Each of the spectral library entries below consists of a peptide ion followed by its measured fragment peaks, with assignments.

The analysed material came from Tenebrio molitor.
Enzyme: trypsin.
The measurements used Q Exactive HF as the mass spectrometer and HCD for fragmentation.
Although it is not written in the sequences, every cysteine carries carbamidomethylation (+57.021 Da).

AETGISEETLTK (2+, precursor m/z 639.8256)
```
(110.072, 45)
(115.050, 14)
(120.081, 24)
(129.102, 86) <y1-H2O>
(130.086, 21) <y1-NH3>
(136.076, 44)
(147.113, 42) <y1>
(173.092, 58) <a2>
(175.119, 38)
(178.053, 76)
(186.087, 45)
(190.065, 35)
(201.087, 62) <b2>
(207.112, 19)
(213.087, 18)
(226.118, 15)
(240.134, 16)
(248.161, 19) <y2>
(263.138, 38)
(283.139, 20)
(298.099, 14)
(303.148, 52)
(331.142, 18)
(341.145, 17) <b4-H2O>
(445.185, 16)
(462.293, 18) <y4>
(596.254, 22)
(616.287, 16)
(720.372, 18) <y6>
(733.319, 39)
(748.378, 16)
(803.389, 22)
(807.409, 100) <y7>
(832.387, 17)
(841.394, 15)
(920.485, 15) <y8>
(946.431, 42)
(977.514, 32) <y9>
(1022.445, 18)
(1078.566, 34) <y10>
```
Posterior probability: 99%

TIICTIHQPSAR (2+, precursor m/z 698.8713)
```
(110.072, 31) <Imm-H>
(120.081, 54)
(129.102, 94)
(130.087, 24)
(136.076, 37)
(143.118, 27)
(147.113, 50)
(175.119, 57) <y1>
(176.106, 23)
(178.053, 35)
(186.124, 44)
(187.144, 100) <a2>
(197.128, 27) <b2-H2O>
(201.048, 50)
(201.070, 37)
(204.134, 26)
(214.155, 60)
(215.139, 70) <b2>
(221.128, 28)
(223.107, 35)
(242.150, 23)
(251.103, 27)
(306.145, 24)
(430.242, 74) <y4>
(472.297, 48)
(511.755, 41)
(533.771, 37)
(535.267, 30) <y9^2>
(558.300, 30) <y5>
(591.805, 44) <y10^2>
(598.851, 30)
(695.357, 78) <y6>
(808.448, 37) <y7>
(909.489, 42) <y8>
(948.457, 24)
(999.547, 28)
(1019.495, 25)
(1028.585, 50)
(1069.522, 60) <y9>
(1182.598, 48) <y10>
```
Posterior probability: 99%

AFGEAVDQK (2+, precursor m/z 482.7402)
```
(110.072, 6)
(120.081, 100) <Imm-F>
(129.102, 33) <y1-H2O>
(130.087, 9) <y1-NH3>
(133.043, 3)
(136.076, 12)
(143.118, 4) <AV-CO internal>
(147.113, 14) <y1>
(159.077, 4) <GE-CO internal>
(171.112, 4) <AV internal>
(175.119, 8)
(183.113, 4)
(187.071, 7) <GE internal>
(191.118, 76) <a2>
(201.088, 3) <EA internal>
(201.123, 4)
(205.097, 5) <FG internal>
(219.113, 16) <b2>
(235.109, 3)
(240.134, 3)
(244.093, 5) <DQ internal>
(255.146, 4)
(257.161, 10) <y2-H2O>
(258.109, 11) <GEA internal>
(258.145, 18) <y2-NH3>
(275.171, 19) <y2>
(276.134, 4) <b3>
(286.141, 3) <AVD internal>
(334.141, 3) <FGE internal>
(355.162, 3)
(357.178, 3) <GEAV internal>
(390.199, 17) <y3>
(448.257, 7)
(474.265, 3)
(489.270, 7) <y4>
(560.306, 17) <y5>
(689.348, 6) <y6>
(704.372, 7)
(746.369, 45) <y7>
(819.397, 4)
```
Posterior probability: 99%

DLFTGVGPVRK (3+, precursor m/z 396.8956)
```
(110.072, 5)
(120.081, 74) <Imm-F>
(129.102, 23) <y1-H2O>
(130.086, 7) <y1-NH3>
(136.076, 7)
(141.102, 7)
(147.113, 12) <y1>
(159.076, 6) <TG internal>
(173.128, 48)
(175.119, 7)
(176.107, 14)
(183.112, 9)
(200.979, 8)
(201.123, 100) <a2>
(221.128, 19) <FT-CO internal>
(229.118, 9) <b2>
(231.113, 5) <FT-H2O internal>
(249.123, 10) <FT internal>
(250.171, 5) <y4^2>
(260.197, 10)
(278.681, 8) <y5^2>
(288.134, 11) <FTG-H2O internal>
(288.202, 6)
(306.143, 5) <FTG internal>
(334.139, 11)
(356.726, 10) <y7^2>
(407.251, 12) <y8^2>
(428.260, 9)
(446.261, 6)
(480.784, 6) <y9^2>
(499.334, 14) <y4>
(556.356, 51) <y5>
(584.348, 5)
(593.329, 28)
(655.424, 7) <y6>
(668.333, 5)
(677.400, 4)
(678.403, 8)
(712.446, 32) <y7>
(813.494, 8) <y8>
```
Posterior probability: 99%

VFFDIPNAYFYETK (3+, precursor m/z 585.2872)
```
(120.081, 100) <Imm-F>
(129.102, 14) <y1-H2O>
(130.086, 5) <y1-NH3>
(136.076, 84) <Imm-Y>
(147.112, 11) <y1>
(201.123, 5)
(207.112, 6) <AY-CO internal>
(212.103, 33) <PN internal>
(219.149, 58) <a2>
(230.149, 8) <y2-H2O>
(235.107, 9) <AY internal>
(238.118, 9)
(247.143, 35) <b2>
(248.161, 41) <y2>
(263.102, 17) <FD internal>
(267.149, 9) <FF-CO internal>
(283.141, 43) <PNA internal>
(293.112, 8) <YE internal>
(295.143, 6) <FF internal>
(311.138, 18) <YF internal>
(359.192, 20) <y3-H2O>
(376.190, 7)
(377.201, 14) <y3>
(394.161, 5) <YET internal>
(401.181, 22)
(410.170, 30) <FFD internal>
(440.177, 5)
(475.257, 6)
(495.257, 6)
(509.239, 23) <b4>
(523.256, 8) <FFDI internal>
(540.266, 36) <y4>
(566.767, 7) <y9^2>
(594.332, 7) <a5>
(622.324, 11) <b5>
(687.334, 53) <y5>
(850.398, 23) <y6>
(921.434, 13) <y7>
(1035.474, 10) <y8>
(1132.531, 16) <y9>
```
Posterior probability: 99%